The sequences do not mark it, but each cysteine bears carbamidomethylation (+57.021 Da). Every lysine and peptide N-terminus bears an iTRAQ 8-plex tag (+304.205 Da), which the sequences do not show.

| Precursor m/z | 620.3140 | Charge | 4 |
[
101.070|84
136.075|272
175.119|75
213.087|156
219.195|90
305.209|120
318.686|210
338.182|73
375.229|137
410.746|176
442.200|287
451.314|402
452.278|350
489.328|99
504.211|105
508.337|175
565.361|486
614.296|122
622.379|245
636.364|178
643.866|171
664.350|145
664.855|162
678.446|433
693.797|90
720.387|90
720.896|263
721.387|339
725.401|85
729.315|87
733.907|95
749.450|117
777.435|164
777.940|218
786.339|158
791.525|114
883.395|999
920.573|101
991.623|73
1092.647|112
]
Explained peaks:
  175.12 y1+ +R
  338.18 y2+ +Y
  614.30 y4+ +FE
  729.32 y5+ +D
  786.34 y6+ +G
  883.40 y7+ +P
  442.20 y7++
  693.80 y11++
  452.28 b1+ +F
  565.36 b2+ +I
  678.45 b3+ +I
  791.53 b4+ +L
  920.57 b5+ +E
  991.62 b6+ +A
  1092.65 b7+ +T
  213.09 int PD
  504.21 int PDYQ
  101.07 Imm-Q
  136.08 Imm-Y
  305.21 whole tag
Hits:
  FIILEATPDYQPGDFEYR (confident, 99%)
Theoretical neutral mass: 2477.2421 Da
Observed mass: 2477.227 Da

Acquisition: The sample was obtained from Phaeodactylum tricornutum. Recorded for this sample: material: cells. The digesting enzyme was trypsin. The experiment used LTQ Orbitrap Velos as its mass spectrometer.